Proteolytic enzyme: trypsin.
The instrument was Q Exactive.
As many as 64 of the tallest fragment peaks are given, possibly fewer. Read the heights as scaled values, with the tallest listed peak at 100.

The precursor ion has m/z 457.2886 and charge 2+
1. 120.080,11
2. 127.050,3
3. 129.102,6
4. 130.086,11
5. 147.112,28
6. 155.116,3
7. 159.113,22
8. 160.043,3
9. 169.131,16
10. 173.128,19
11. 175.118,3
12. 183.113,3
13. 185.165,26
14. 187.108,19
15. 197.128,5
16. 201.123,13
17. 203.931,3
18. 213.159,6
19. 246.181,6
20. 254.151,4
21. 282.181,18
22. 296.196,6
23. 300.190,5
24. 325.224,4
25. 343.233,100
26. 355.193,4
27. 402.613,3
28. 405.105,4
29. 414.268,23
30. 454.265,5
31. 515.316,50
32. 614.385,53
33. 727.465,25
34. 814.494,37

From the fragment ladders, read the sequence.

The precursor is at m/z 457.2886, its charge is 2+, and its neutral mass is 912.563 Da.

From a start of water plus a proton (19.018), the y ions read from the C-terminal end:
y1 147.112: +128.094 = K
y2 246.181: +99.069 = V
y3 343.233: +97.052 = P
y4 414.268: +71.035 = A
y5 515.316: +101.048 = T
y6 614.385: +99.069 = V
y7 727.465: +113.080 = L/I
y8 814.494: +87.029 = S
Going from the last y ion to the whole peptide (MH+): 99.08 = V

From a start of one proton (1.007), the b ions read from the N-terminal end:
b2 187.108: +186.101 = possibly S + V
b3 300.190: +113.082 = L/I

The peptide VSLVTAPVK is the match, with a theoretical mass of 912.564 Da. The masses do not tell L from I, so that choice is not read from the ladders.

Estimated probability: 99%
Peak identities:
mz,ion
129.10,y1-H2O
130.09,y1-NH3
147.11,y1
159.11,a2
169.13,PV-CO internal
173.13,SL-CO internal
183.11,SL-H2O internal
185.17,LV-CO internal
187.11,b2
197.13,PV internal
201.12,SL internal
213.16,LV internal
246.18,y2
282.18,b3-H2O
300.19,b3
325.22,y3-H2O
343.23,y3
414.27,y4
515.32,y5
614.39,y6
727.47,y7
814.49,y8